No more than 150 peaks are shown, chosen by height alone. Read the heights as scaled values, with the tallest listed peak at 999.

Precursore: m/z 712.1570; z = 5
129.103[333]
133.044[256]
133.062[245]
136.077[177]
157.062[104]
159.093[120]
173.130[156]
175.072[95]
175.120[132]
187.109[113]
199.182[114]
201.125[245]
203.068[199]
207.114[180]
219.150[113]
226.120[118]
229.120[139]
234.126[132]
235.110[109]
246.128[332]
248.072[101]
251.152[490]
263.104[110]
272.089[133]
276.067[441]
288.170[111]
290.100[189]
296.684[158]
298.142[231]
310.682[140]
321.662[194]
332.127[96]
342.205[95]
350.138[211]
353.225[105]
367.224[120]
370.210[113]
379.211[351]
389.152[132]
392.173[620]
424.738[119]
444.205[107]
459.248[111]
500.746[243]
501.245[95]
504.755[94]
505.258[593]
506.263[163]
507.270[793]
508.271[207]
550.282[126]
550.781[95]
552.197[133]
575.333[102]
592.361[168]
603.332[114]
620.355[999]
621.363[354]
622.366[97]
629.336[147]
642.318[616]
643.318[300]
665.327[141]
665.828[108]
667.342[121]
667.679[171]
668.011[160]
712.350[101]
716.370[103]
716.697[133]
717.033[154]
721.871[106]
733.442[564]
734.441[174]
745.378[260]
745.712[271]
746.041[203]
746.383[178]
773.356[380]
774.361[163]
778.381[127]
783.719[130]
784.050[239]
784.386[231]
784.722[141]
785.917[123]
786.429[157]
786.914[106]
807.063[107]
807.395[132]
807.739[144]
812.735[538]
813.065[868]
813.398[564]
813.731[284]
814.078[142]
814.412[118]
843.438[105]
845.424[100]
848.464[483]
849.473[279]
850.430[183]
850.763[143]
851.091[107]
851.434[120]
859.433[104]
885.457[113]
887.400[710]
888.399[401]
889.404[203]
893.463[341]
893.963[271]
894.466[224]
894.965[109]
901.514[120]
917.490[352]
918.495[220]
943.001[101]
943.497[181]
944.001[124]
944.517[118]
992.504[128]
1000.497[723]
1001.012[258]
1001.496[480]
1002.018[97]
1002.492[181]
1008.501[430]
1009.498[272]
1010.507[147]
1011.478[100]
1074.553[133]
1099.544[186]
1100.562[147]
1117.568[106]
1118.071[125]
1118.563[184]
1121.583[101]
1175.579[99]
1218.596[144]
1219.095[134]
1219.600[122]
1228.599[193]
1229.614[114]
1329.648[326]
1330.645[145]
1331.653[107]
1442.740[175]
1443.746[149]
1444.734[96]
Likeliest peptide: LHQQLLDC[Carbamidomethyl]LSDSFDVTNKLTEVLNMHLGC[Carbamidomethyl]R
Estimated confidence: confident, 99%
Formula: C151H246N44O49S3 | Calculated monoisotopic mass: 3555.7272 Da | Precursor mass error: +6.0 ppm | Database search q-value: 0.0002 | Measured neutral mass: 3555.749 Da | Residues whose order the peaks leave open: L1-H2, T16-N17, G28-C29
Peaks accounted for: 133.044 (immonium C(cam)), 173.130 (int LS-CO), 175.072 (int SD-CO), 175.120 (y1), 201.125 (int LS), 203.068 (int SD), 207.114 (int SF-CO), 229.120 (int LD), 235.110 (int SF), 248.072 (int DC[Carbamidomethyl]-CO), 251.152 (b2), 263.104 (int FD), 272.089 (int SDS-H2O), 276.067 (int DC[Carbamidomethyl]), 290.100 (int SDS), 310.682 (b5 2+), 321.662 (y5 2+), 332.127 (int DSF-H2O), 342.205 (int LLD), 350.138 (int DSF), 367.224 (b6 2+), 370.210 (int QQL), 379.211 (b3), 389.152 (int LDC[Carbamidomethyl]), 392.173 (y3), 424.738 (b7 2+), 444.205 (y7 2+), 500.746 (y8 2+), 501.245 (y8 2+ isotope), 504.755 (b8 2+), 505.258 (y4), 506.263 (y4 isotope), 507.270 (b4), 508.271 (b4 isotope), 550.282 (y9 2+), 550.781 (y9 2+ isotope), 592.361 (a5), 603.332 (b5-NH3), 620.355 (b5), 621.363 (b5 isotope), 622.366 (b5 2nd isotope), 642.318 (y5), 643.318 (y5 isotope), 665.327 (y11 2+), 665.828 (y11 2+ isotope), 667.342 (y17 3+), 667.679 (y17 3+ isotope), 668.011 (y17 3+ 2nd isotope), 716.370 (y18 3+), 721.871 (y12 2+), 733.442 (b6), 734.441 (b6 isotope), 745.378 (y19 3+), 745.712 (y19 3+ isotope), 746.041 (y19 3+ 2nd isotope), 773.356 (y6), 774.361 (y6 isotope), 783.719 (y20 3+), 784.050 (y20 3+ isotope), 784.386 (y20 3+ 2nd isotope), 784.722 (y20 3+ 3rd isotope), 785.917 (y13 2+), 812.735 (y21 3+), 813.065 (y21 3+ isotope), 813.398 (y21 3+ 2nd isotope), 813.731 (y21 3+ 3rd isotope), 848.464 (b7), 849.473 (b7 isotope), 850.430 (y22 3+), 850.763 (y22 3+ isotope), 851.091 (y22 3+ 2nd isotope), 887.400 (y7), 888.399 (y7 isotope), 889.404 (y7 2nd isotope), 893.463 (y15 2+), 893.963 (y15 2+ isotope), 894.466 (y15 2+ 2nd isotope), 894.965 (y15 2+ 3rd isotope), 943.001 (y16 2+), 943.497 (y16 2+ isotope), 944.001 (y16 2+ 2nd isotope), 1000.497 (y8), 1001.496 (y8 isotope), 1002.492 (y8 2nd isotope), 1008.501 (b8), 1009.498 (b8 isotope), 1010.507 (b8 2nd isotope), 1099.544 (y9), 1117.568 (y19 2+), 1118.071 (y19 2+ isotope), 1121.583 (b9), 1218.596 (y21 2+), 1219.095 (y21 2+ isotope), 1219.600 (y21 2+ 2nd isotope), 1228.599 (y10), 1329.648 (y11), 1330.645 (y11 isotope), 1331.653 (y11 2nd isotope), 1442.740 (y12), 1443.746 (y12 isotope)

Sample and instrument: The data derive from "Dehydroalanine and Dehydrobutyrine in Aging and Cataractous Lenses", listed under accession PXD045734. Taxon: Homo sapiens. The sample was digested using trypsin. Recorded with HCD fragmentation (instrument: Q Exactive).